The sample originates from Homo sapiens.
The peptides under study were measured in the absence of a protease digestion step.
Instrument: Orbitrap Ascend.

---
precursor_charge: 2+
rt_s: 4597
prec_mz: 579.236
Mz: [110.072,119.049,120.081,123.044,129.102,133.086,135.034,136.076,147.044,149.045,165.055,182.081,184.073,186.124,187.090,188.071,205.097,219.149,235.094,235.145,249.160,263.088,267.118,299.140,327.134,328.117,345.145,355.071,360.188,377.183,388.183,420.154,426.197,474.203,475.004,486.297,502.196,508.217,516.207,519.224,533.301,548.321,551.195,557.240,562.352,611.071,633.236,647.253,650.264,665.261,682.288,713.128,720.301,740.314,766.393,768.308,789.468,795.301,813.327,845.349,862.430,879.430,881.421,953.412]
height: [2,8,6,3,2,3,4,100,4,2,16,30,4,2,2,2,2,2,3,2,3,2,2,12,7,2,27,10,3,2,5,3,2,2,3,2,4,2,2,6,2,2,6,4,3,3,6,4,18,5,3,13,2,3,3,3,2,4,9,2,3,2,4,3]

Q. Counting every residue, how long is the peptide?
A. It has 9 residues.

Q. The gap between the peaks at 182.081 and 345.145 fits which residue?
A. The distance between the peaks is 163.064, which fits the residue mass of tyrosine (Y), 163.063.

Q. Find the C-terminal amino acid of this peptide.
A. That is tyrosine (Y).

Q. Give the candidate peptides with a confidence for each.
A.
#1 MMSSNVYYY | high

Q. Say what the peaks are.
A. 136.076 [Y immonium]; 182.081 [y1]; 235.094 [a2]; 263.088 [b2]; 327.134 [y2-H2O]; 345.145 [y2]; 377.183 [int NVY]; 388.183 [int SSNV]; 420.154 [int MSSN]; 551.195 [b5]; 633.236 [b6-NH3]; 650.264 [b6]; 813.327 [b7]

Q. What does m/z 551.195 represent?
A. The signal at m/z 551.195 corresponds to b5, namely the first 5 residues (MMSSN), charge 1+.